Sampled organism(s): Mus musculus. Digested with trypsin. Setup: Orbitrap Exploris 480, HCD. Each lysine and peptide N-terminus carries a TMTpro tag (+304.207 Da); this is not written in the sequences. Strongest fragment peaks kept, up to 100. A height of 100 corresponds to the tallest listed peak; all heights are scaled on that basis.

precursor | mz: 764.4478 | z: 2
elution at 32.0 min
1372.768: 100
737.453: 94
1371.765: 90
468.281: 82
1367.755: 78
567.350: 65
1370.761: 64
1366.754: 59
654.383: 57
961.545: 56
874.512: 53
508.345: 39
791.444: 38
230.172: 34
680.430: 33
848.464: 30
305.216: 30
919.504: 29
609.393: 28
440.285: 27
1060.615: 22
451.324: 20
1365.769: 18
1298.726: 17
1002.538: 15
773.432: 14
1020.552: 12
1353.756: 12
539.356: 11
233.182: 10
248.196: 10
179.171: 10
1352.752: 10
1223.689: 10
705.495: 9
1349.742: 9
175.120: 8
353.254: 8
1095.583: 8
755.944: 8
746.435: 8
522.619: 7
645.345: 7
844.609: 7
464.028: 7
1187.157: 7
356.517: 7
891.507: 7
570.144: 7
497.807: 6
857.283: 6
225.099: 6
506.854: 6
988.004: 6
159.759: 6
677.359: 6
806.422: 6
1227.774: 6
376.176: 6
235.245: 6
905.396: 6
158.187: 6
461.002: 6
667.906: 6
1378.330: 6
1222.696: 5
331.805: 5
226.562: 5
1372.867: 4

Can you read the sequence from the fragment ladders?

Taking the precursor at m/z 764.4478 with its charge of 2+, we get a neutral mass of 1526.881 Da.

y ions: C-terminus first, starting mass water plus a proton (19.018):
y1 451.324: +432.306 = K(+304.21)
y2 508.345: +57.021 = G
y3 609.393: +101.048 = T
y4 680.430: +71.037 = A
y5 737.453: +57.023 = G
y6 874.512: +137.059 = H
y7 961.545: +87.033 = S
y8 1060.615: +99.070 = V
What remains between the final y ion and the whole peptide (MH+)? 467.27 = Y with the terminal +304.21

With a proton (1.007) as the starting point, the b ladder from the N-terminus reads:
b1 468.281: +467.274 = Y with the terminal +304.21
b2 567.350: +99.069 = V
b3 654.383: +87.033 = S
b4 791.444: +137.061 = H
b5 848.464: +57.020 = G
b6 919.504: +71.040 = A
b7 1020.552: +101.048 = T
How far from the last b ion to MH+ minus water? 489.33 = a gap that could be G + K(+304.21)

Peptide: YVSHGATGK | calculated mass: 1526.870 Da.

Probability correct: 99%
Matched peaks: y1 = 451.324, y2 = 508.345, y3 = 609.393, y4 = 680.430, y5 = 737.453, y6 = 874.512, y7 = 961.545, y8 = 1060.615, b1 = 468.281, b2 = 567.350, b3 = 654.383, b4 = 791.444, b5 = 848.464, b6 = 919.504, b7 = 1020.552, b4-H2O = 773.432, b7-H2O = 1002.538, a1 = 440.285, a2 = 539.356, a6 = 891.507, internal-SH = 225.099, whole tag = 305.216